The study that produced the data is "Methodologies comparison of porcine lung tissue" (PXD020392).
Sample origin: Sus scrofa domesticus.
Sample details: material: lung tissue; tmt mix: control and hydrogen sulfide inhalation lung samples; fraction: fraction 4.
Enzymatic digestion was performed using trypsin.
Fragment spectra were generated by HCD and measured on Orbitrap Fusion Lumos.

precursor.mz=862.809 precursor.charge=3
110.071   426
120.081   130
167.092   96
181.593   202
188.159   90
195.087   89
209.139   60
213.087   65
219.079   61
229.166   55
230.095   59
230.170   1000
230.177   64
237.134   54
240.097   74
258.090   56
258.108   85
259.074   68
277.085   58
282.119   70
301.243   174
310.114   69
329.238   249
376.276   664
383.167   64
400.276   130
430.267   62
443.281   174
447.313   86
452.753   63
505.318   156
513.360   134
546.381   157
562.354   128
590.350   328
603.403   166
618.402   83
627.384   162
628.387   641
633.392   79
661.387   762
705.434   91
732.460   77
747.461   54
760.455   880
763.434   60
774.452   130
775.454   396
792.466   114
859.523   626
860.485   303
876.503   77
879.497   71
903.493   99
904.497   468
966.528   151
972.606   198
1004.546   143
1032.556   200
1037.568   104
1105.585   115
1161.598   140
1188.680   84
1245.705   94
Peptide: [+229.1629]-VNFAVVITDGHVTGSPC[+57.0215]GGIK[+229.1629] [99%]
Modifications: a TMT 6/10/11-plex tag on the N-terminus, carbamidomethylation on C17 and a TMT 6/10/11-plex tag on K21; Formula: C109[13C]8H190N28[15N]2O33S; Calculated mass: 2585.4041 Da; Matched intensity: 63%; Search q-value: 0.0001; Precursor neutral mass: 2585.405 Da; Order not fixed by the main ion series: T8-D9, H11-V12, G14-S15, G19-I20
Assignments: {"376.28": "y1", "546.38": "y3", "603.40": "y4", "763.43": "y5", "860.49": "y6", "1004.55": "y8", "1105.59": "y9", "329.24": "b1", "443.28": "b2", "590.35": "b3", "661.39": "b4", "760.46": "b5", "859.52": "b6", "972.61": "b7", "1188.68": "b9", "1245.71": "b10", "903.49": "b16-18^2", "301.24": "a1", "562.35": "a3", "633.39": "a4", "732.46": "a5", "167.09": "internal GH-28", "195.09": "internal GH", "209.14": "internal HV-28", "230.10": "internal PC[+57.0215]-28", "237.13": "internal HV", "258.09": "internal PC[+57.0215]", "310.11": "internal DGH", "110.07": "immonium H", "120.08": "immonium F", "230.17": "cleaved tag"}